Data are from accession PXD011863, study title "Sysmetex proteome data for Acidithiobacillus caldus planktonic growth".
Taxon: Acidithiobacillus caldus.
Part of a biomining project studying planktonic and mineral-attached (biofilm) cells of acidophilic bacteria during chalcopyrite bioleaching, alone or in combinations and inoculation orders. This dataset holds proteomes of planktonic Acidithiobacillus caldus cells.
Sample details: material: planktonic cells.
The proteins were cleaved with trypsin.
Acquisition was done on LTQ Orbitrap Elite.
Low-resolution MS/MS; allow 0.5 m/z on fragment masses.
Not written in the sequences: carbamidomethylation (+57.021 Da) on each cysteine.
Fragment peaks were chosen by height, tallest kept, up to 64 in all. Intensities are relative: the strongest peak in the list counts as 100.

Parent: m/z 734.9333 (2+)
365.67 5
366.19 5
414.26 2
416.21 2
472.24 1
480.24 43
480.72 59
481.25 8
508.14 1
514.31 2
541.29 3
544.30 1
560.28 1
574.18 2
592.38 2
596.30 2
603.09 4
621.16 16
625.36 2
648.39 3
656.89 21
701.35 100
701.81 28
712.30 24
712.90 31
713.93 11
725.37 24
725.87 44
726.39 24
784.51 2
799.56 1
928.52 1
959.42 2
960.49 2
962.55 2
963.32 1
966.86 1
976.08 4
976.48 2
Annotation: b5 at 541.29; y5-H2O at 625.36; y11^2 at 656.89; parent-H2O^2 at 725.87
Top candidate: RALAEEREILLR
Probability correct: 0.90
Modified residues: none
Chemical formula: C63H113N21O19
Intensity explained: 14%
Backbone bonds with an ion: 2 of 11
From protein: YtxH domain-containing protein (BAE27_05645, A0A1E7YVF9)
Residues: 93-104
Precursor neutral mass: 1467.852 Da